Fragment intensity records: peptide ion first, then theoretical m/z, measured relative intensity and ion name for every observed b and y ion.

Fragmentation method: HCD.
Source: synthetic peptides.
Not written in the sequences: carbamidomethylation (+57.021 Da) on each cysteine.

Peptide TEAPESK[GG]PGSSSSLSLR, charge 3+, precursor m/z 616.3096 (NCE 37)
175.119	6	y1
231.098	45	b2
288.203	2	y2
302.135	7	b3
375.235	4	y3
488.319	6	y4
495.764	6	y10^2
575.351	8	y5
616.833	3	y11^2
662.383	12	y6
749.415	10	y7
773.397	4	y14^2
836.447	7	y8
893.469	16	y9
990.521	100	y10
1232.659	2	y11
1319.691	4	y12
1448.734	1	y13

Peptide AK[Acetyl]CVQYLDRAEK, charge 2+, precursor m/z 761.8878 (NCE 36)
147.113	10	y1
242.150	100	b2
276.155	6	y2
347.193	3	y3
402.181	43	b3
501.249	2	b4
503.294	37	y4
618.321	16	y5
641.316	8	y10^2
726.369	7	y11^2
731.405	29	y6
894.468	60	y7
1022.527	56	y8
1121.595	54	y9
1176.583	2	b9
1281.626	80	y10
1376.663	2	b11

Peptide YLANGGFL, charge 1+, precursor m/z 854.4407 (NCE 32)
132.102	3	y1
277.155	100	b2
279.170	46	y2
336.192	5	y3
348.192	25	b3
393.213	9	y4
462.235	14	b4
507.256	11	y5
519.256	15	b5
576.278	8	b6
578.293	12	y6
723.346	5	b7

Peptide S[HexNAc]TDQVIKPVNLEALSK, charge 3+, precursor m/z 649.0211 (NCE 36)
147.113	15	y1
234.145	51	y2
347.229	18	y3
418.266	26	y4
485.782	2	y9^2
547.309	9	y5
549.830	9	y10^2
655.906	2	y12^2
660.393	7	y6
719.935	8	y13^2
774.436	10	y7
777.448	9	y14^2
827.972	2	y15^2
873.504	2	y8
970.557	100	y9
1098.652	45	y10
1211.736	42	y11
1310.804	8	y12

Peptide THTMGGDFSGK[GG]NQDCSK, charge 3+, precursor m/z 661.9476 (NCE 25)
147.113	6	y1
234.145	12	y2
239.114	75	b2
340.162	17	b3
376.156	2	y6^2
394.175	14	y3
467.690	4	b9^2
471.202	4	b4
497.225	12	y7^2
509.202	19	y4
525.735	26	y8^2
569.251	21	y9^2
617.269	13	b11^2
637.261	24	y5
642.786	21	y10^2
674.291	5	b12^2
700.272	30	b7
728.810	3	y12^2
738.320	4	b13^2
751.304	45	y6
757.320	20	y13^2
795.834	5	b14^2
822.841	28	y14^2
847.340	16	b8
873.365	100	y15^2
934.372	10	b9
991.394	8	b10
993.442	5	y7
1050.463	19	y8
1137.495	11	y9

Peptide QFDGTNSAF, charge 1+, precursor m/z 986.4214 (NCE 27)
166.086	27	y1
237.123	27	y2
276.134	61	b2
391.161	67	b3
438.198	42	y4
448.183	36	b4
549.230	100	b5
663.273	70	b6
711.294	39	y7
750.305	58	b7

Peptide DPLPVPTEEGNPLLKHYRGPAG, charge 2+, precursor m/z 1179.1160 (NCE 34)
213.087	100	b2
244.129	4	y3
301.151	3	y4
326.171	60	b3
423.224	66	b4
457.252	20	y5
522.292	8	b5
604.849	7	y11^2
620.315	37	y6
690.381	3	y13^2
754.902	4	y14^2
757.374	68	y7
819.423	3	y15^2
869.462	4	b16^2
885.469	41	y8
918.474	19	y17^2
998.553	18	y9
1111.637	4	y10

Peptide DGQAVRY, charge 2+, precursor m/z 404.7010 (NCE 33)
173.056	27	b2
182.081	43	y1
301.114	12	b3
338.182	50	y2
372.151	4	b4
437.251	52	y3
508.288	100	y4
627.321	1	b6
636.346	15	y5
693.368	3	y6

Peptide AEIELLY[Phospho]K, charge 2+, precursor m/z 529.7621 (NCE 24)
147.113	3	y1
201.087	84	b2
314.171	21	b3
390.142	24	y2
429.722	57	y6^2
443.214	18	b4
494.244	4	y7^2
503.227	41	y3
556.298	9	b5
616.311	61	y4
669.382	2	b6
745.353	73	y5
858.437	100	y6
987.480	3	y7